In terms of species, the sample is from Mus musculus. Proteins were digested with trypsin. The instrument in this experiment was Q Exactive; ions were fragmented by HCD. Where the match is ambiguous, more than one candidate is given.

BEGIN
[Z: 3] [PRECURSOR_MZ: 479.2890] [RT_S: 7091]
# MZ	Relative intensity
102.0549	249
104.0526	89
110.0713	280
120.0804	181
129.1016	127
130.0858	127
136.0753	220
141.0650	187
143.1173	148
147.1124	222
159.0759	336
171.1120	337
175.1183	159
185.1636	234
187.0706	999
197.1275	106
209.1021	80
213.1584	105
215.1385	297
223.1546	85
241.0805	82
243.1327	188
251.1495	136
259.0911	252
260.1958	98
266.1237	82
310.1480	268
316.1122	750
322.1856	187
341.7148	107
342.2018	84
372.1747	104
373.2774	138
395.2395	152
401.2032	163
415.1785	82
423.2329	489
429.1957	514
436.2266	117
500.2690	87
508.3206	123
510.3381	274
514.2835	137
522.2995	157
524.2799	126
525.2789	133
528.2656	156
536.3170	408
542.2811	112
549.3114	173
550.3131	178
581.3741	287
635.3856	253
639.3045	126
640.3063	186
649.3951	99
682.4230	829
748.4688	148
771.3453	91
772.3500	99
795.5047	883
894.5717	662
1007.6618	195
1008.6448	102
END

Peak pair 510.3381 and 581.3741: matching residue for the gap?
Gap of 71.0360 observed, consistent with residue mass 71.0371 for alanine (A).

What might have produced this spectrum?
IGEEIVITAHILK (0.99)

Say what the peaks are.
y7 at 795.5047; y6 at 682.4230; int GEE at 316.1122; y8 at 894.5717; b4 at 429.1957; int ITAH at 423.2329; b2 at 171.1120; y5 at 581.3741; imm. H at 110.0713; y4 at 510.3381; int TAH at 310.1480; imm. E at 102.0549; y1 at 147.1124; y9 at 1007.6618; int AHI at 322.1856; a4 at 401.2032; a2 at 143.1173; y3 at 373.2774; a5 at 514.2835; y1-NH3 at 130.0858; y1-H2O at 129.1016; b5 at 542.2811; y6 2+ at 341.7148; int EEI at 372.1747; y2 at 260.1958; int EIV at 342.2018

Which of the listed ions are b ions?
b2, b4 and b5.

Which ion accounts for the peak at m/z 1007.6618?
The identity of the m/z 1007.6618 peak is y9: the last 9 residues (IVITAHILK), charge 1+.

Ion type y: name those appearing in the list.
y1, y2, y3, y4, y5, y6, y7, y8 and y9.